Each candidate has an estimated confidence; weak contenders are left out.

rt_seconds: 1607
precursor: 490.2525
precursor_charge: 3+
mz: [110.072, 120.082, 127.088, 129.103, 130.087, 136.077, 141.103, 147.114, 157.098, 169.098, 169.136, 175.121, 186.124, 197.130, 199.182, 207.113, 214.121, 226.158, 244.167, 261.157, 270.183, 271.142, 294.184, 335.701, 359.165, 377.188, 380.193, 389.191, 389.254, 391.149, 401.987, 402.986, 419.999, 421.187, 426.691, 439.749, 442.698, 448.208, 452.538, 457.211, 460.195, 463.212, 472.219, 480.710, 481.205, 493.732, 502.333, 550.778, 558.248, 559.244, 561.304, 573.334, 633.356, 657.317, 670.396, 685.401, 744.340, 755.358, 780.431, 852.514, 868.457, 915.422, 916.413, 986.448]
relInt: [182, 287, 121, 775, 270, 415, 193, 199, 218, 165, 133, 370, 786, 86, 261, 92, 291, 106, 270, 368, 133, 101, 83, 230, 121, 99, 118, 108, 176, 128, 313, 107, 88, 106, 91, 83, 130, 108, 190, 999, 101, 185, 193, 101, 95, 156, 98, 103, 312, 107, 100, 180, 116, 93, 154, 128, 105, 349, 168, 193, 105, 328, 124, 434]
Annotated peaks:
175.12: y1 +R
421.19: y3 +MD
558.25: y4 +H
657.32: y5 +V
744.34: y6 +S
915.42: y8 +GN
986.45: y9 +A
493.73: y9++
214.12: b2 +NV
271.14: b3 +G
186.12: a2
270.18: internal GVL
110.07: H immonium
Sequence: NVGVLAGNSVHMDR
How sure: 99%
Mods: none | Elemental formula: C60H101N21O20S | Matched intensity: 26% | Order not fixed by the main ion series: N1-V2, V4-L5, G7-N8, M12-D13

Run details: The sample material stems from Saccharomyces cerevisiae. Sample conditions: material: mitochondria; genotype: fmp40 deletion; method: Orbitrap Exploris 480, DDA positive mode. The sample was digested using trypsin. MS/MS fragmentation: HCD.